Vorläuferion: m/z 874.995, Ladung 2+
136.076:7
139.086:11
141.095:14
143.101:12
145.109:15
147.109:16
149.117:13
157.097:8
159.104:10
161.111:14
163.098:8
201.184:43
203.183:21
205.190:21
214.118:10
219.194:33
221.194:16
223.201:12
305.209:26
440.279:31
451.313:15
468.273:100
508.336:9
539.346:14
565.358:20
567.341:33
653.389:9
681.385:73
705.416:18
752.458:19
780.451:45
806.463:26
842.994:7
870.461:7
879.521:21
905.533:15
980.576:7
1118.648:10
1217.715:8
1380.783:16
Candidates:
- [iTRAQ8plex]-YVNVVTGM[Oxidation]GGK[iTRAQ8plex]: high
Molecular formula: C63[13C]14H129N19[15N]2O22S
Calculated monoisotopic mass: 1747.9752 Da
Matched intensity: 64%
Backbone bonds with an ion: 8 of 10
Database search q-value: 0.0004
Observed mass: 1747.975 Da
Peak assignments: 451.313 = y1, 508.336 = y2, 565.358 = y3, 870.461 = y6, 468.273 = b1, 567.341 = b2, 681.385 = b3, 780.451 = b4, 879.521 = b5, 705.416 = y5-CH4SO, 806.463 = y6-CH4SO, 905.533 = y7-CH4SO, 1118.648 = y9-CH4SO, 1217.715 = y10-CH4SO, 440.279 = a1, 539.346 = a2, 653.389 = a3, 752.458 = a4, 842.994 = p-CH4SO++, 214.118 = int. VN, 136.076 = imm. Y, 305.209 = whole tag

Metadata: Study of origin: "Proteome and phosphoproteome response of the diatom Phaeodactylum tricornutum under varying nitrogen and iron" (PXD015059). The sample comes from Phaeodactylum tricornutum. The sample was digested using trypsin. Instrument | LTQ Orbitrap Velos.